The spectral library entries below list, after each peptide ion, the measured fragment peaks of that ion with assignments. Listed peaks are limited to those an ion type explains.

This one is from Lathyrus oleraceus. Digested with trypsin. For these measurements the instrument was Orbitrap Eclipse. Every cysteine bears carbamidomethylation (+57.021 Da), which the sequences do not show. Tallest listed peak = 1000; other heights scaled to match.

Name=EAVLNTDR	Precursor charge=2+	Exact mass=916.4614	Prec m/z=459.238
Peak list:
84.044 : 45 imm E-H2O
86.096 : 1000 imm L/I
102.055 : 43 a1
173.092 : 138 a2
175.119 : 160 y1
183.076 : 84 b2-H2O
185.165 : 471 internal VL-CO
201.087 : 99 b2
213.160 : 88 internal VL
282.145 : 33 b3-H2O
300.156 : 28 b3
391.194 : 114 y3
488.211 : 106 y4-NH3
505.237 : 458 y4
601.296 : 47 y5-NH3
618.321 : 455 y5
717.389 : 183 y6
$$$$
Chance of being right: 99%

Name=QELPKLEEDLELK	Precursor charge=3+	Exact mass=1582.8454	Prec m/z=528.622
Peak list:
129.102 : 808 y1-H2O
130.086 : 238 y1-NH3
147.112 : 404 y1
226.155 : 470 internal PK
240.098 : 186 b2-H2O
241.082 : 175 b2-NH3
243.134 : 136 internal EL
260.196 : 578 y2
339.239 : 161 internal LPK
353.182 : 269 b3-H2O
502.323 : 190 y4
522.619 : 490 precursor-H2O+++
522.954 : 542 precursor-H2O+++ isotope
558.811 : 241 y9++
598.329 : 157 y10-H2O++
607.337 : 1000 y10++
617.350 : 233 y5
663.881 : 191 y11++
746.393 : 333 y6
857.427 : 154 y7-H2O
875.435 : 445 y7
988.517 : 509 y8
$$$$
Chance of being right: 99%

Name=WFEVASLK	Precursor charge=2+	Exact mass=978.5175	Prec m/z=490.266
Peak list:
84.081 : 102 imm K-NH3
86.096 : 98 imm L/I
120.081 : 161 imm F
129.102 : 186 y1-H2O
130.086 : 147 y1-NH3
147.113 : 238 y1
159.091 : 1000 imm W
201.123 : 46 y4-NH3++
258.145 : 57 internal VAS
260.197 : 157 y2
277.119 : 106 internal FE
306.160 : 356 a2
334.155 : 63 b2
347.229 : 287 y3
376.187 : 78 internal FEV
387.188 : 53 internal EVAS
400.256 : 46 y4-H2O
418.266 : 313 y4
481.753 : 227 precursor-NH3++
517.335 : 371 y5
628.366 : 271 y6-H2O
646.377 : 757 y6
793.443 : 795 y7
$$$$
Chance of being right: 99%

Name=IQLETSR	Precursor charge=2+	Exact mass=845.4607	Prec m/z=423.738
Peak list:
84.044 : 33 imm E-H2O
86.096 : 829 imm L/I
102.055 : 21 imm E
158.092 : 42 y1-NH3
175.119 : 93 y1
214.155 : 36 a2
215.139 : 16 internal LE-CO
224.140 : 12 b2-H2O
225.124 : 133 b2-NH3
242.150 : 208 b2
243.134 : 33 internal LE
245.125 : 45 y2-NH3
262.151 : 52 y2
344.182 : 14 internal LET
346.173 : 59 y3-NH3
358.191 : 224 y6-H2O++
363.199 : 198 y3
474.232 : 60 y4-H2O
475.216 : 14 y4-NH3
492.243 : 257 y4
587.316 : 35 y5-H2O
588.300 : 27 y5-NH3
605.326 : 1000 y5
715.374 : 49 y6-H2O
716.359 : 220 y6-NH3
733.385 : 241 y6
$$$$
Chance of being right: 99%